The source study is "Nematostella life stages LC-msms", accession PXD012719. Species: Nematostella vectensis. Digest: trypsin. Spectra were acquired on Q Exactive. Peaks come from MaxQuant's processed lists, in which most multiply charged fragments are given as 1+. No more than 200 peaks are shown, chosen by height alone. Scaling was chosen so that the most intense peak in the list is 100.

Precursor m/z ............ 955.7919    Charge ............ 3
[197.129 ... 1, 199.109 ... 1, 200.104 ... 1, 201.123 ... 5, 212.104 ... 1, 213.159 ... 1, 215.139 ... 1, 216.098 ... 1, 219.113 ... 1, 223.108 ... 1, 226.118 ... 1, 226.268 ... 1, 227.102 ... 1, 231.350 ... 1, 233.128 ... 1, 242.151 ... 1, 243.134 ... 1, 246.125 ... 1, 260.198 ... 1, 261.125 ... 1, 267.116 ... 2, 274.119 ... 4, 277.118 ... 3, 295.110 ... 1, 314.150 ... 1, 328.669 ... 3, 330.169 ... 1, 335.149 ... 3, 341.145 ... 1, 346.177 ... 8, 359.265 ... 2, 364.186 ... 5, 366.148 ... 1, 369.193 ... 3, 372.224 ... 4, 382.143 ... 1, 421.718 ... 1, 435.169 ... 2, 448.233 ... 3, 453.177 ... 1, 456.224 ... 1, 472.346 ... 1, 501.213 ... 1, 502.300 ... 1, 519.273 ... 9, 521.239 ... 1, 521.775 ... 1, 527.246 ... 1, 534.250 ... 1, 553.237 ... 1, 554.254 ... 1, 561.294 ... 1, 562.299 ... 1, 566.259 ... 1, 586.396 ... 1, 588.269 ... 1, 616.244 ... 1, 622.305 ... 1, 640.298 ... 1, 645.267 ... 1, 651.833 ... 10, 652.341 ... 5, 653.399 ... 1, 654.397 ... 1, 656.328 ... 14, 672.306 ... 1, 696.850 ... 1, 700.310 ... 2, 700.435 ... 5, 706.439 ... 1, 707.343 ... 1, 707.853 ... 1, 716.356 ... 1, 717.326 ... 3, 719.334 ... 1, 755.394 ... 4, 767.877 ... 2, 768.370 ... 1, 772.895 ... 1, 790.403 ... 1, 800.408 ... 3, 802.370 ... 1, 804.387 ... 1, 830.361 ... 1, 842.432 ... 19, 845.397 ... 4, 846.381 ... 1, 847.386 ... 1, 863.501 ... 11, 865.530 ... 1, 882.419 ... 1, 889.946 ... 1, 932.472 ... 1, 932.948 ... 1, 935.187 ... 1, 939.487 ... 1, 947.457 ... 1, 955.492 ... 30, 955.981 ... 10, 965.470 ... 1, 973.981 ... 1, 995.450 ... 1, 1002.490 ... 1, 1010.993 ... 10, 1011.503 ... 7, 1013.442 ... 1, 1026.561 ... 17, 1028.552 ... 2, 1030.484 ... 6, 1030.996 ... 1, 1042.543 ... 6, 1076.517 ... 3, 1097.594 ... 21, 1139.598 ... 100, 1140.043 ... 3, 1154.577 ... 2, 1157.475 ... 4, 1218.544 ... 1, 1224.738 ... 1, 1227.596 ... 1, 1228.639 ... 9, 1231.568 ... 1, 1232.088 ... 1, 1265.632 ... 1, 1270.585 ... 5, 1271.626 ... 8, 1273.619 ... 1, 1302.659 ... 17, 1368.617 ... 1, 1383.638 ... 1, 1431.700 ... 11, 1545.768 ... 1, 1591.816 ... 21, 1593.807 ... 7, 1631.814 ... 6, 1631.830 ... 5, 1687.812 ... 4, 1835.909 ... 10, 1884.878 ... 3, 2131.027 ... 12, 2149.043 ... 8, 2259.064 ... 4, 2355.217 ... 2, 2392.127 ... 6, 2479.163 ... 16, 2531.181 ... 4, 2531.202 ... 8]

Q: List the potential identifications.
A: LSWSNEQGQGFSLEYPSISVHAIC[+57.0215]R 99%

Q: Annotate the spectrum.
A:
ion	m/z
b2	201.123
LE-CO internal	215.139
LE internal	243.134
SW-CO internal	246.125
SW internal	274.119
y5++	328.669
y2	335.149
b3-H2O	369.193
y7++	421.718
y3	448.233
b4-H2O	456.224
y4	519.273
y9++	521.775
y10-H2O++	561.294
y11++	651.833
y5	656.328
y12-H2O++	707.343
y12++	716.356
b6	717.326
y6	755.394
y13++	772.895
y7	842.432
y15++	889.946
y17-NH3++	973.981
y18-NH3++	1002.490
y18++	1010.993
y18++ isotope	1011.503
y9	1042.543
y10	1139.598
y22-NH3++	1231.568
y11	1302.659
y12	1431.700
y14	1631.814
y16	1835.909
y19-H2O	2131.027
y19	2149.043
y21	2392.127
y22	2479.163
b23	2531.202

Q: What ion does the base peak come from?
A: Ion: y10. m/z: 1139.598. Corresponds to the last 10 residues (PSISVHAICR), charge 1+.